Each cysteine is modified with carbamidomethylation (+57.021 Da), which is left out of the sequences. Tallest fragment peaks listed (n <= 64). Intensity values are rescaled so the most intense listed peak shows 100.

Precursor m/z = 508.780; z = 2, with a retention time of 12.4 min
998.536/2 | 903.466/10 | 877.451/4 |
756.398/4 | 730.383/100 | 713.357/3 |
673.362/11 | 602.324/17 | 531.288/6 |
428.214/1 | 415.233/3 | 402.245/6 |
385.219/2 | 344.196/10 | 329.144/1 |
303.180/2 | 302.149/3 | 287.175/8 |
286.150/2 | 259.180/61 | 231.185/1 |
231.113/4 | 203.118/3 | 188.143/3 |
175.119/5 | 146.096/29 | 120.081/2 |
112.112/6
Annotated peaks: immonium F = 120.081 | y1 = 175.119 | y3-NH3 = 385.219 | y3 = 402.245 | y4 = 531.288
Peptide matches:
* QPFLELNR (0.90)
Monoisotopic mass: 1015.5451 Da
Bonds covered: 3 of 7
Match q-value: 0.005
Observed mass: 1015.545 Da
Residues whose order the peaks leave open: Q1-L4, L6-N7

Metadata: Sample details: material: cells. Digested with trypsin. The mass spectrometer used for acquisition was Orbitrap Fusion Lumos.